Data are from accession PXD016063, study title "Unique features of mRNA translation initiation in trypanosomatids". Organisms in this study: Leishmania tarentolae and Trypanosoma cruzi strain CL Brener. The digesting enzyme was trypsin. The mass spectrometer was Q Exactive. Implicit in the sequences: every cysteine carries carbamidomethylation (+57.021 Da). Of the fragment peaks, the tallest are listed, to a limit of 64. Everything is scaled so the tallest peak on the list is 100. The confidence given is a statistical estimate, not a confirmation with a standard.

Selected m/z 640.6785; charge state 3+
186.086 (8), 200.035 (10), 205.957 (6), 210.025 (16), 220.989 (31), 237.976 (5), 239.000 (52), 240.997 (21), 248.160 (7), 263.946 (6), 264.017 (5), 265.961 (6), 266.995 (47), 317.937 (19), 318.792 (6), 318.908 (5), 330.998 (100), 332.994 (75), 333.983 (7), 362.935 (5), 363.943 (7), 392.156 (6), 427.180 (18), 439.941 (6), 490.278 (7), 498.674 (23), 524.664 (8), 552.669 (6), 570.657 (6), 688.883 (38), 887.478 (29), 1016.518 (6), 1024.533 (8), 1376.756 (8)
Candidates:
1) ANGTTVPVGVHPSNVEITK	highly likely
Modified residues: none
Formula: C83H138N24O28
Monoisotopic mass: 1919.0112 Da
Share of listed intensity explained: 18%
Backbone bonds with an ion: 6 of 18
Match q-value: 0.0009
Species: Trypanosoma cruzi
Neutral mass: 1919.014 Da
Order not fixed by the main ion series: A1-N2, G3-V6, P7-V10, P12-V15, E16-I17, T18-K19
Annotated peaks:
186.086 8 b2
200.035 10 ?
205.957 6 ?
210.025 16 ?
220.989 31 ?
237.976 5 ?
239.000 52 ?
240.997 21 ?
248.160 7 y2
263.946 6 ?
264.017 5 ?
265.961 6 ?
266.995 47 ?
317.937 19 ?
318.792 6 ?
318.908 5 ?
330.998 100 ?
332.994 75 ?
333.983 7 ?
362.935 5 ?
363.943 7 ?
392.156 6 ?
427.180 18 ?
439.941 6 ?
490.278 7 y4
498.674 23 ?
524.664 8 ?
552.669 6 ?
570.657 6 ?
688.883 38 y13²⁺
887.478 29 y8
1016.518 6 b11-NH3
1024.533 8 y9
1376.756 8 y13